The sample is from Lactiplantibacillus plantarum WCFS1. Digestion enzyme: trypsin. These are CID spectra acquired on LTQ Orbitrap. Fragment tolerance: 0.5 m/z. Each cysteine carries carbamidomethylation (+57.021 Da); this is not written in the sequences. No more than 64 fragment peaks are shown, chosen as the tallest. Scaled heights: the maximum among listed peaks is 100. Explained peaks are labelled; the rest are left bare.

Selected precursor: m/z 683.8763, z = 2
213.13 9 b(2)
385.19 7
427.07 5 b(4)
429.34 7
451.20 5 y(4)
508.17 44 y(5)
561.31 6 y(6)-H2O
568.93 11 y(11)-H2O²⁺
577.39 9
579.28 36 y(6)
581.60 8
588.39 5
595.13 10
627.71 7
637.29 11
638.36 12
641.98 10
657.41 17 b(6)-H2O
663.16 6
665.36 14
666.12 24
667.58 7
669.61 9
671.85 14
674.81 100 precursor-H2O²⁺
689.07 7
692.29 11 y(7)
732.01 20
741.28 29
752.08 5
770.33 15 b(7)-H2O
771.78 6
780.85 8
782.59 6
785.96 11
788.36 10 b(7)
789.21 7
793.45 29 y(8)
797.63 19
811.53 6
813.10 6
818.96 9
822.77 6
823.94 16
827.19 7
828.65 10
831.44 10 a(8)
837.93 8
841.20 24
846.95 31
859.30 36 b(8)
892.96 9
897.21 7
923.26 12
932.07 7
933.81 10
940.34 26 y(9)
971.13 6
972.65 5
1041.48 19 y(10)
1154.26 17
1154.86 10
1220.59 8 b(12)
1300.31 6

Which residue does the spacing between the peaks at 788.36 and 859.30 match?
The residue matching the gap of 70.94 is alanine (A), residue mass 71.04.

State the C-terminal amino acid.
K, lysine.

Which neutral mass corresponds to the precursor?
1365.738 Da. Working: subtract the proton mass 1.00728 from the m/z, then multiply by 2.

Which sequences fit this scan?
VLLTFTLAGCGSK, probability 0.99

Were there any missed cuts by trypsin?
Zero missed sites.